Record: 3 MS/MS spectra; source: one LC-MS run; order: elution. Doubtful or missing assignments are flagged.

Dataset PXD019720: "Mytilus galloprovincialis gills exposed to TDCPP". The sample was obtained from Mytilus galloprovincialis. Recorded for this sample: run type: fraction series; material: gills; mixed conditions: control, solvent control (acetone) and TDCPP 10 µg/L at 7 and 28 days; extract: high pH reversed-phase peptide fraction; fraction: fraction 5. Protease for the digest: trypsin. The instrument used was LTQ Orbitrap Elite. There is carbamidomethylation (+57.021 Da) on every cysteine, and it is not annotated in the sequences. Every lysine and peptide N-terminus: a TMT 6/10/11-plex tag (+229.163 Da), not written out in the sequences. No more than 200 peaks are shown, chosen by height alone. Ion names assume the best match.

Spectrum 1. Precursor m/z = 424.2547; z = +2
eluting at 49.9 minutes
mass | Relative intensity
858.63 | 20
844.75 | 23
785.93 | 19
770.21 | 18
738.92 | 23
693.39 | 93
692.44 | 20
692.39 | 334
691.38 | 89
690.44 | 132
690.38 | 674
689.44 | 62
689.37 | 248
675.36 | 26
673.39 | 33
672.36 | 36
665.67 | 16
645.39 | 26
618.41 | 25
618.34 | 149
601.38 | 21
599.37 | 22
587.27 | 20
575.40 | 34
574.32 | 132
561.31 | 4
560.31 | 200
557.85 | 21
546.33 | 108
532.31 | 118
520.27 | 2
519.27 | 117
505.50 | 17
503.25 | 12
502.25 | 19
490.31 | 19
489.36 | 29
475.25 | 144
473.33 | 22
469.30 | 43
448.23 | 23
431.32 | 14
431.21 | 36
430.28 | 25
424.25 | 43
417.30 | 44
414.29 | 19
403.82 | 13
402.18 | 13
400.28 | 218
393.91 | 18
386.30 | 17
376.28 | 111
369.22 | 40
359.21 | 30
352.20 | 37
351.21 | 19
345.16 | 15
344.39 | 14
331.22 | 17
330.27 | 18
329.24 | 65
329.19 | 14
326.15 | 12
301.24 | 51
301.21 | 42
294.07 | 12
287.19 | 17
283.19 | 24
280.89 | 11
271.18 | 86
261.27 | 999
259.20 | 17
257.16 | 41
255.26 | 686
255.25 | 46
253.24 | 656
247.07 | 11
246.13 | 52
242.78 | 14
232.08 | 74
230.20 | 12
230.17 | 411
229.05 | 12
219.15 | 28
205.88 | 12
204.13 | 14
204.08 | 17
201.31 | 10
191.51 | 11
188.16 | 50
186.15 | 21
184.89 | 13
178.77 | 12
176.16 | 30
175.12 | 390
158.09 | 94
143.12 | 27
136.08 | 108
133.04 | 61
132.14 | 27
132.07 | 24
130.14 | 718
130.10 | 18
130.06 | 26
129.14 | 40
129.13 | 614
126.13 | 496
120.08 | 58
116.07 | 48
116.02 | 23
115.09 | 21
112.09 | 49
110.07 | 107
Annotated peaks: none made
Putative peptide: unknown

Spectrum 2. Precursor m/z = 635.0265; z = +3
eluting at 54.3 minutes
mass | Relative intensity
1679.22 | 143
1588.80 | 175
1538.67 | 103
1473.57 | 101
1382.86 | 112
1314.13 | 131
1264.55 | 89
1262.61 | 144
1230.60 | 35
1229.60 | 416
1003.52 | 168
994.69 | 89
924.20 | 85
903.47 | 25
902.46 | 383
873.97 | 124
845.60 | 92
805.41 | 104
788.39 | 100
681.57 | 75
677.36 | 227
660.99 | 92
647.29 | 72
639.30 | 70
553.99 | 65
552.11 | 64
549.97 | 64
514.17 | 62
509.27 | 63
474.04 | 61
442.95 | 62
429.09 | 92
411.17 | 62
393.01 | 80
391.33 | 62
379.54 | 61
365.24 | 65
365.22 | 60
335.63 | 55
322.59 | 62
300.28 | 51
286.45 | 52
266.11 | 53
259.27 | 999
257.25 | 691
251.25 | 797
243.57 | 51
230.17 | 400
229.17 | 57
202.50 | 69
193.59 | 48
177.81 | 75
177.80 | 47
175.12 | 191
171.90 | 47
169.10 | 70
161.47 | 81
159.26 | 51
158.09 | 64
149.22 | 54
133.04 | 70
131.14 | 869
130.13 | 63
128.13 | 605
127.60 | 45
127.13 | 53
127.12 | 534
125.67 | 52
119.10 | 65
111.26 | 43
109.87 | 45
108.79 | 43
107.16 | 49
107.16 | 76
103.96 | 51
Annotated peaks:
127.12 → reporter ion
127.13 → reporter ion
128.13 → reporter ion
130.13 → reporter ion
131.14 → reporter ion
158.09 → y1-NH3
175.12 → y1
230.17 → cleaved tag
677.36 → y7
788.39 → y8-NH3
805.41 → y8
902.46 → y9
903.47 → y9 13C
1003.52 → y10
1229.60 → y12
1230.60 → y12 13C
Putative peptide: SKPETPQASGVTSR (very likely, 90%)
Protein match: Zinc finger Sec23/Sec24-type domain-containing protein (MGAL_10B066906, A0A8B6H2T8); Species: Mytilus galloprovincialis

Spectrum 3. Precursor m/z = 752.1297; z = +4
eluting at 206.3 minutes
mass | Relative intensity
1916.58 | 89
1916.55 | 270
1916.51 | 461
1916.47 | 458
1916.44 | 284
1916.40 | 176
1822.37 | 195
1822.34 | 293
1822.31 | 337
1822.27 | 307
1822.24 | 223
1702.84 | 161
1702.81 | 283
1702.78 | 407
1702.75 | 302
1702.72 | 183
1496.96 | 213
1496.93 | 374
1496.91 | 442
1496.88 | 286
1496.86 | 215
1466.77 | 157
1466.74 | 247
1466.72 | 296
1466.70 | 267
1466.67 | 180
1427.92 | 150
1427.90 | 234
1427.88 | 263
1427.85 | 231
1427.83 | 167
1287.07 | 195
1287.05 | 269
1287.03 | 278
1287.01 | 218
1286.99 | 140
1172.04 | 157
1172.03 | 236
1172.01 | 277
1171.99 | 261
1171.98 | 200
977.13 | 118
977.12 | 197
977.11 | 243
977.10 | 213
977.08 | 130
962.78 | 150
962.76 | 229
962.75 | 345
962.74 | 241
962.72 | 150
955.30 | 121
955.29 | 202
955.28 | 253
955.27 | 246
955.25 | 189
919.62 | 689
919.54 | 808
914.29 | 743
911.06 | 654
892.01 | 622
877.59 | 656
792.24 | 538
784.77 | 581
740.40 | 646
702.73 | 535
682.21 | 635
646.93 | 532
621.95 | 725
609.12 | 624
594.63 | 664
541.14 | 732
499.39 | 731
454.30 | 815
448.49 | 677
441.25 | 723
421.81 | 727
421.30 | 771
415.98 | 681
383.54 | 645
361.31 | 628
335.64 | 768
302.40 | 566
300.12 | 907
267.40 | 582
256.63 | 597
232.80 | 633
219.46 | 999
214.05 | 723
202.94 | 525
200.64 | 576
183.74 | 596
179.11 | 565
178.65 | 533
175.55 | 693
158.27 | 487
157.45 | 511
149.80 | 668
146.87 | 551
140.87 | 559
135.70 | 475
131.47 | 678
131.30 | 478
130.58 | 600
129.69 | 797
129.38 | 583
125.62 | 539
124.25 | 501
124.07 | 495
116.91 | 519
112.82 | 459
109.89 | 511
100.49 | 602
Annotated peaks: none made
Putative peptide: unassigned